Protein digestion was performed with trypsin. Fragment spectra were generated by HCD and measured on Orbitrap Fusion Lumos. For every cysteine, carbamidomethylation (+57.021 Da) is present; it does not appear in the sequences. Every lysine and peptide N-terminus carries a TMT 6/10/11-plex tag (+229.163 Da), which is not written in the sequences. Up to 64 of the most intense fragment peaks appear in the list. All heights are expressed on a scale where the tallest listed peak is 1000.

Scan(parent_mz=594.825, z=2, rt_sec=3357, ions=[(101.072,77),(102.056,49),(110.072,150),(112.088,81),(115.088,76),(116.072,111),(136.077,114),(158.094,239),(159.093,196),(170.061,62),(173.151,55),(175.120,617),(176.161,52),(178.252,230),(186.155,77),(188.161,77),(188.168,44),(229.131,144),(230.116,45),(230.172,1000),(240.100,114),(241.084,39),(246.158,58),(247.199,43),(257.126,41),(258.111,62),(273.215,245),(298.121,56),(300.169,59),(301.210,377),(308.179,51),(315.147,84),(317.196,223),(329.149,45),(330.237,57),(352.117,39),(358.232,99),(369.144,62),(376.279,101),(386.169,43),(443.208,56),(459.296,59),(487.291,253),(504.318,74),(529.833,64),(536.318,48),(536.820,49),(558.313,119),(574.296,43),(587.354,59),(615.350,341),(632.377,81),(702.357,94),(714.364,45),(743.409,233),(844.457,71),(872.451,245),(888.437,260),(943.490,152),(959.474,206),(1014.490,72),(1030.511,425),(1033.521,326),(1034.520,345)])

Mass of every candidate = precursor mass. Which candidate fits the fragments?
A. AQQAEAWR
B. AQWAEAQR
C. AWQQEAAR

The answer is C. b and y ions matched to peaks: 3 for A, 5 for B and 12 for C.

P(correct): 99%
Ions assigned: Q immonium (101.07), E immonium (102.06), R-NH3 immonium (112.09), y1-NH3 (158.09), W immonium (159.09), y1 (175.12), y2-NH3 (229.13), int. QE-CO (230.12), whole tag (230.17), int. QE-H2O (240.10), y2 (246.16), int. QQ (257.13), int. QE (258.11), a1 (273.22), y3-NH3 (300.17), b1 (301.21), int. WQ (315.15), y3 (317.20), int. QEA (329.15), int. QQE (386.17), int. WQQ (443.21), a2 (459.30), b2 (487.29), y5 (574.30), a3 (587.35), b3 (615.35), y6 (702.36), b4 (743.41), a5 (844.46), b5 (872.45), y7 (888.44), b6 (943.49)